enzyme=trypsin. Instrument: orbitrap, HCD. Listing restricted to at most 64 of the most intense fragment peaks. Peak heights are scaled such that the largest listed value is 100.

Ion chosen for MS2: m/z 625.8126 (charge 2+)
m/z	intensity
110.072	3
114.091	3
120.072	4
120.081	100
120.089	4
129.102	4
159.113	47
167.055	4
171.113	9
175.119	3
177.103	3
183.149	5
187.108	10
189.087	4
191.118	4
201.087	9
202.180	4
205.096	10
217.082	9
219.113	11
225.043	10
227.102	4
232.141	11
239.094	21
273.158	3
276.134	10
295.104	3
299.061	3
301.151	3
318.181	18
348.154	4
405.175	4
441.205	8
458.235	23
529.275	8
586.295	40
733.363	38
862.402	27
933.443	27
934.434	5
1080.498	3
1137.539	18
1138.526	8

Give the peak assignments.
120.081  immonium F
171.113  b2
175.119  y1
177.103  internal GF-CO
191.118  internal FA-CO
201.087  internal AE
205.096  internal GF
219.113  internal FA
227.102  internal PQ(deam)
232.141  y2
276.134  internal GFA
318.181  b3
348.154  internal FAE
405.175  internal GFAE
441.205  y4-NH3
458.235  y4
529.275  y5
586.295  y6
733.363  y7
862.402  y8
933.443  y9
1137.539  y11

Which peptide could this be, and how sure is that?
  IGFAEFGAPQ(deam)GR (strong, 95%)

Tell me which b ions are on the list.
b2 and b3.

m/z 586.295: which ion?
Ion: y6. m/z: 586.295. Corresponds to the last 6 residues (GAPQGR), charge 1+.